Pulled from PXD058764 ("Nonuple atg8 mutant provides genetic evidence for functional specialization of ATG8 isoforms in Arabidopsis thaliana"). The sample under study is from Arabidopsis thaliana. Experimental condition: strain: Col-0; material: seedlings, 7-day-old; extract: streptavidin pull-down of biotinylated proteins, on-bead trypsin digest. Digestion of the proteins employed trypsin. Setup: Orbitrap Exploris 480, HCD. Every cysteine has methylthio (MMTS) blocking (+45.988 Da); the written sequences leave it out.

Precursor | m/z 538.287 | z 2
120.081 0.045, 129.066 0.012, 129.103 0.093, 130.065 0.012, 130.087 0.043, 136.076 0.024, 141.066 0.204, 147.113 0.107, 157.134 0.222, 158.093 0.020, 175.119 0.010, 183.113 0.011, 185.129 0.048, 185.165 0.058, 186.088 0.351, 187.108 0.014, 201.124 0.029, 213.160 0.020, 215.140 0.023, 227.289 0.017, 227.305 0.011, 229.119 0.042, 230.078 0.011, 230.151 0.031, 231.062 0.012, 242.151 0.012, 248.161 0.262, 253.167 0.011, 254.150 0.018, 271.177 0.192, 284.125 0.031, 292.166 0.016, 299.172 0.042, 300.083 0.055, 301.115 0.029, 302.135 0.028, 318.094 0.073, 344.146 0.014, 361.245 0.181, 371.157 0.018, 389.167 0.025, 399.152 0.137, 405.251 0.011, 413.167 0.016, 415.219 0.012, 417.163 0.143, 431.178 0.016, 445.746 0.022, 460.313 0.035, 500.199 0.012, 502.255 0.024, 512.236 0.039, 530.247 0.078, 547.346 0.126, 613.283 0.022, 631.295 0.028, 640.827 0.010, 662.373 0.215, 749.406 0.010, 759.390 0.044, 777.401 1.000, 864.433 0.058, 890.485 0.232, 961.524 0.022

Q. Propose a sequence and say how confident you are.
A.
1) GGAIDDSVITK (high)

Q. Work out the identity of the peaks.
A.
777.401  y_7
186.088  b_3
248.161  y_2
890.485  y_8
157.134  internal AI-CO
662.373  y_6
271.177  a_4
361.245  y_3
417.163  internal DDSV
547.346  y_5
147.113  y_1
129.103  y_1-H2O
318.094  internal DDS
185.165  internal VI-CO
300.083  internal DDS-H2O
185.129  internal AI
759.390  y_7-H2O
130.087  y_1-NH3
299.172  b_4
229.119  internal ID
460.313  y_4
284.125  internal DSV-H2O
230.151  y_2-H2O
201.124  internal ID-CO
302.135  internal DSV
215.140  internal IT
961.524  y_9
445.746  y_8++
213.160  internal VI
158.093  a_3
431.178  internal IDDS
187.108  internal SV
344.146  internal IDD
415.219  internal DSVI
242.151  internal GAI
231.062  internal DD
129.066  internal GA